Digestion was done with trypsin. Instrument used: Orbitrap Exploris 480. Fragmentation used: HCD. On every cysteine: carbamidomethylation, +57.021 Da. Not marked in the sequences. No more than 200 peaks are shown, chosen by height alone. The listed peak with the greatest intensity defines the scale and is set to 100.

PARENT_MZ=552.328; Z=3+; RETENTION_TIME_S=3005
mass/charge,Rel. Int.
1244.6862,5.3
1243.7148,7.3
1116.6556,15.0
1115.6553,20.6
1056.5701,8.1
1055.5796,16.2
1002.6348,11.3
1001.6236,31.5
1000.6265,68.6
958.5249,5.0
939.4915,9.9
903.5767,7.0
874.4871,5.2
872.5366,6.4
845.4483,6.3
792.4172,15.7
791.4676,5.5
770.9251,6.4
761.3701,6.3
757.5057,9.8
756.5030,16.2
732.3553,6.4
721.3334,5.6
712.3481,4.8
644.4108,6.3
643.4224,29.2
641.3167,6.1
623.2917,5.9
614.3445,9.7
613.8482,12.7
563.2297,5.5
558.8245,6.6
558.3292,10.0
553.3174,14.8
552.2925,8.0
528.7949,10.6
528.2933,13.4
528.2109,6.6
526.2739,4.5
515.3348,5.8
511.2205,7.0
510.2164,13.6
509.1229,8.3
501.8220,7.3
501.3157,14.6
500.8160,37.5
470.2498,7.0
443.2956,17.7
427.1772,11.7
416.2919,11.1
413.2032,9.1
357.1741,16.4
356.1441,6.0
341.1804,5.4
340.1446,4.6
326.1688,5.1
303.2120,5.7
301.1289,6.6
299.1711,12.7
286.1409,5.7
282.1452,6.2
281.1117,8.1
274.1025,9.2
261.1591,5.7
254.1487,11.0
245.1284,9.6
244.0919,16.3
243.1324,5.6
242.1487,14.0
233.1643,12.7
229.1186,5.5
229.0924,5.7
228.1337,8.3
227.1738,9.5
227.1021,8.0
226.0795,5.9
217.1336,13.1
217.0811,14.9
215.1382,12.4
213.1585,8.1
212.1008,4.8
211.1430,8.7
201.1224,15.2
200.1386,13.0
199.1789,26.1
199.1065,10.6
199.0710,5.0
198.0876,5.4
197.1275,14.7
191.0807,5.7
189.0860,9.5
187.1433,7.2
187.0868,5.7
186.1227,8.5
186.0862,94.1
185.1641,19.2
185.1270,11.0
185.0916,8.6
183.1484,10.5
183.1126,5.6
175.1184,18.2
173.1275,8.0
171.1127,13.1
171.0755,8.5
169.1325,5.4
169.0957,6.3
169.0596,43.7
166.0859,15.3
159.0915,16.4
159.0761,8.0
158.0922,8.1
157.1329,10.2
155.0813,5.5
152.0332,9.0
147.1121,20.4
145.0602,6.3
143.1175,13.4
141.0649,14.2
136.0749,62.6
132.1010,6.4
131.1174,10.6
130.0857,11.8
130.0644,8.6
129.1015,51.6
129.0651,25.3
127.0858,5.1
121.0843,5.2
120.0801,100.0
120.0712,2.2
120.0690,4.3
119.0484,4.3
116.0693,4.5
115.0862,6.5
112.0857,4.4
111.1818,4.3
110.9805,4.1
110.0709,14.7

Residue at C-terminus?
K = lysine.

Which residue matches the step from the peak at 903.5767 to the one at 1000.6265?
For a gap of 97.0498, the match is proline (P), with residue mass 97.0528.

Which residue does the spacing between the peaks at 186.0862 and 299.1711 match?
Observed 113.0849, residue mass 113.0841, matched to leucine or isoleucine (L/I).

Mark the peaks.
112.0857 (imm. R-NH3), 120.0801 (imm. F), 121.0843 (imm. F isotope), 129.1015 (y1-H2O+), 130.0857 (y1-NH3+), 147.1121 (y1+), 158.0922 (a2+), 169.0596 (b2-NH3+), 186.0862 (b2+), 200.1386 (y3-NH3++), 282.1452 (b3-NH3+), 299.1711 (b3+), 303.2120 (y2+), 357.1741 (LQD internal), 416.2919 (y3+), 500.8160 (y8++), 501.3157 (y8++ isotope), 501.8220 (y8++ 2nd isotope), 558.3292 (y9++), 613.8482 (y10-NH3++), 614.3445 (y10-NH3++ isotope), 643.4224 (y5+), 756.5030 (y6+), 757.5057 (y6+ isotope), 903.5767 (y7+), 1000.6265 (y8+), 1001.6236 (y8+ isotope), 1002.6348 (y8+ 2nd isotope), 1115.6553 (y9+), 1116.6556 (y9+ isotope), 1243.7148 (y10+)

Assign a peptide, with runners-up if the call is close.
1. GQLLQDPFLNILRK (confidence 0.99)

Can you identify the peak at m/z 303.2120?
The peak at m/z 303.2120 is the ion y2+, which here means the last 2 residues (RK), charge 1+.